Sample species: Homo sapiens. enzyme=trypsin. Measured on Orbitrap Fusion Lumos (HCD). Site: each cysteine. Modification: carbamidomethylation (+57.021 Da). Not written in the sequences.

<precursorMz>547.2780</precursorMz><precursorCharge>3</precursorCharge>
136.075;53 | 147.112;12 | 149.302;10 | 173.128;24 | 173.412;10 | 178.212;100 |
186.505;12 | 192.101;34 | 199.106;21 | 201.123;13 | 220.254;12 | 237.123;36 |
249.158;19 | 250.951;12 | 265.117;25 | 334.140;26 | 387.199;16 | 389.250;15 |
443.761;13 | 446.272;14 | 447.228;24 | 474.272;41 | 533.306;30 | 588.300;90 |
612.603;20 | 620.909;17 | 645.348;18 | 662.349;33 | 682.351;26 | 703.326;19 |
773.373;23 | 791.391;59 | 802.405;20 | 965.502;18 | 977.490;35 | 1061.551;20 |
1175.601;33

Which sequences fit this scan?
YTSIPTSVEESGK(gg)K
Chance of being right: 0.99

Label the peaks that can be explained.
mz,ion
147.112,y1
389.250,y2
446.272,y3
533.306,y4
662.349,y5
791.391,y6
977.490,y8
1175.601,y10
588.300,y10++
265.117,b2
773.373,y6-H2O
387.199,y6-H2O++
334.140,b3-H2O
447.228,b4-H2O
237.123,a2
173.128,internal-SI-CO
199.106,internal-PT
201.123,internal-SI
136.075,Y immonium

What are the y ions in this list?
y1, y2, y3, y4, y5, y6, y8 and y10.